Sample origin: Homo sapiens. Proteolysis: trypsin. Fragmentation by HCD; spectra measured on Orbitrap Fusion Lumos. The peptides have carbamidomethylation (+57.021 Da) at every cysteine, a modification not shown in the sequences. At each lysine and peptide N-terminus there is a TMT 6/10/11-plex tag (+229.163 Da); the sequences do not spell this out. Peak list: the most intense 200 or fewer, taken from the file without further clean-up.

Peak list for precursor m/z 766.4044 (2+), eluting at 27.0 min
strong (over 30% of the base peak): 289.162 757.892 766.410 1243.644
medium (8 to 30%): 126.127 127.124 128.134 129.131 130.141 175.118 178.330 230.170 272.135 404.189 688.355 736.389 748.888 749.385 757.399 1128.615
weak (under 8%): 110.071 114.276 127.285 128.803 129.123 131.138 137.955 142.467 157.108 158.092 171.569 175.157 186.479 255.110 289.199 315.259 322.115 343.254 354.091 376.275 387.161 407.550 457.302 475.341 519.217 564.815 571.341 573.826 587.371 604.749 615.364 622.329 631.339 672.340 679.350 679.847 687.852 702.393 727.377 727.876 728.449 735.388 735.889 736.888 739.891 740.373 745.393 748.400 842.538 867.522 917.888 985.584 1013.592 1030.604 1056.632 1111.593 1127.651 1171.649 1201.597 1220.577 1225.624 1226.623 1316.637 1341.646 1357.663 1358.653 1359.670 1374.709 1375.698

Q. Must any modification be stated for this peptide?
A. No reportable modification.

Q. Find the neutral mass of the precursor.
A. Mass (neutral) 1530.794 Da, computed as (m/z − 1.00728) × 2.

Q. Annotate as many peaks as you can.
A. 175.118 is y1 +R, 289.162 is y2 +N, 404.189 is y3 +D, 519.217 is y4 +D, 343.254 is b1 +L, 457.302 is b2 +N, 615.364 is b4 +GT, 728.449 is b5 +L, 1013.592 is b7 +RE, 1128.615 is b8 +D, 564.815 is b8 2+, 1243.644 is b9 +D, 622.329 is b9 2+, 679.350 is b10 2+ +N, 157.108 is y1-H2O, 158.092 is y1-NH3, 272.135 is y2-NH3, 387.161 is y3-NH3, 867.522 is b6-NH3, 1111.593 is b8-NH3, 1225.624 is b9-H2O, 1226.623 is b9-NH3, 315.259 is a1, 587.371 is a4, 757.399 is parent-H2O 2+, 757.892 is parent-NH3 2+, 230.170 is intact tag, 126.127 is reporter, 127.124 is reporter, 128.134 is reporter, 129.131 is reporter, 130.141 is reporter, 131.138 is reporter, 679.847 is b10 2+ isotope

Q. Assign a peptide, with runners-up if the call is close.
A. LNGTLREDDNR
Estimated confidence: firm, 99%

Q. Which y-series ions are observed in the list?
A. y1, y2, y3 and y4.

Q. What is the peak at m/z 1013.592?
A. Assignment for m/z 1013.592: b7, i.e. the first 7 residues (LNGTLRE), charge 1+.